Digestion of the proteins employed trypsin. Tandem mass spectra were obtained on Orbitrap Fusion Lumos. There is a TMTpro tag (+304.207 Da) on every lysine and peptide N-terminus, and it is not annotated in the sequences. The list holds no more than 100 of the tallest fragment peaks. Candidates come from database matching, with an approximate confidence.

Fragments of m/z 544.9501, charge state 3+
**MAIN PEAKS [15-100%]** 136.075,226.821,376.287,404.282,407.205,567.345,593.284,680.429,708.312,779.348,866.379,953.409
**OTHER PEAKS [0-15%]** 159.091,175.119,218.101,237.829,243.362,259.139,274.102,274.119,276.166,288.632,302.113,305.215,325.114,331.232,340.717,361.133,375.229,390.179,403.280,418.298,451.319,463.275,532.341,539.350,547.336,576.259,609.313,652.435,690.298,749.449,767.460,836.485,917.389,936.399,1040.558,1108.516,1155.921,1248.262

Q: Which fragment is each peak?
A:
175.119	y1
276.166	y2
407.205	y3
593.284	y4
708.312	y5
779.348	y6
390.179	y6 2+
866.379	y7
953.409	y8
404.282	b1
567.345	b2
680.429	b3
767.460	b4
1040.558	b7
259.139	y2-NH3
576.259	y4-NH3
288.632	y4-NH3 2+
690.298	y5-H2O
749.449	b4-H2O
836.485	b5-H2O
376.287	a1
539.350	a2
652.435	a3
274.102	SAD internal
274.119	DW-CO internal
302.113	DW internal
361.133	SSAD internal
136.075	Y immonium
159.091	W immonium
305.215	whole tag

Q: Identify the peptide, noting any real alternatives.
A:
1. VYLSSADWMTR, 99%

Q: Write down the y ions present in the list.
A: y1, y2, y3, y4, y5, y6, y7 and y8.

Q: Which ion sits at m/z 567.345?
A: At m/z 567.345: b2, corresponding to the first 2 residues (VY), charge 1+.

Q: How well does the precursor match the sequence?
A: Since the calculated m/z is 544.9507, the error works out to -1.1 ppm.